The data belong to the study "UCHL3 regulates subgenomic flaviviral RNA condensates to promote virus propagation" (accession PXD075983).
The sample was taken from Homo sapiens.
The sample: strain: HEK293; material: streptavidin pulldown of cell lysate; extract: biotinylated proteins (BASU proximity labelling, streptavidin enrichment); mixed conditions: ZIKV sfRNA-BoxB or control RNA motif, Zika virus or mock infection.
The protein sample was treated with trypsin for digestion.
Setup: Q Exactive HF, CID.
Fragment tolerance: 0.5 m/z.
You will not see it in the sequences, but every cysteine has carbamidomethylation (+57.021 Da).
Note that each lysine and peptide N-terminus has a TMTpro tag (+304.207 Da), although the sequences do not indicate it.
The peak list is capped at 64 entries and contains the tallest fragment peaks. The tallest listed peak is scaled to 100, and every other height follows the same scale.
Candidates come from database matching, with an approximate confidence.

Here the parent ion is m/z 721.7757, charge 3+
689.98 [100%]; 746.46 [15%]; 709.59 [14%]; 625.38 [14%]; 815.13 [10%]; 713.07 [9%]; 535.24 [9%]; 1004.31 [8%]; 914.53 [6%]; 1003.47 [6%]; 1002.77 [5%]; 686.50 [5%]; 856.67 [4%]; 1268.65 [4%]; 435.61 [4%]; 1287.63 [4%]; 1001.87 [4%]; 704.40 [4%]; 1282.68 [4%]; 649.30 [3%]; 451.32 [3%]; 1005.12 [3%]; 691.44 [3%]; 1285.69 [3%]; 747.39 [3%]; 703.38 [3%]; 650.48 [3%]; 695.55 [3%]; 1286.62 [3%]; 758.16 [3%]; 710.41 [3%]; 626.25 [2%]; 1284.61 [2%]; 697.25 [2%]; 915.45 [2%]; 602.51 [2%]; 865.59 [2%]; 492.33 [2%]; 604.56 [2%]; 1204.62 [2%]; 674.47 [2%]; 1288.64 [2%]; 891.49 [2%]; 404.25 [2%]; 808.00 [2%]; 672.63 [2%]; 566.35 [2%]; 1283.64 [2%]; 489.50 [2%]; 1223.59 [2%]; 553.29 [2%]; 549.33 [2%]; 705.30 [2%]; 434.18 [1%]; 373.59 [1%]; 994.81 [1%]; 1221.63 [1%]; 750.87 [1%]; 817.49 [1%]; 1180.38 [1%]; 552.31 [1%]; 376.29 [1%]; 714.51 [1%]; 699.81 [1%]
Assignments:
451.32	y1+
535.24	y2-NH3+
625.38	b6++
649.30	b3+
709.59	y8++ or b8++
746.46	y4+
747.39	y4+ isotope
815.13	y10-NH3++
914.53	y6+
915.45	y6+ isotope
Proposed peptide: VNMPAKPAPPTK
Probability: 98%
Other possibilities: none found
Chemical formula: C80[13C]21H170N18[15N]6O24S | Calculated mass: 2162.3067 Da | Precursor error: -0.7 ppm | Intensity explained: 24% | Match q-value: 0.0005 | Protein: Cytoskeleton-associated protein 5 (CKAP5, Q14008) | Residues whose order the peaks leave open: V1-M3, P4-K6, P7-A8, P9-T11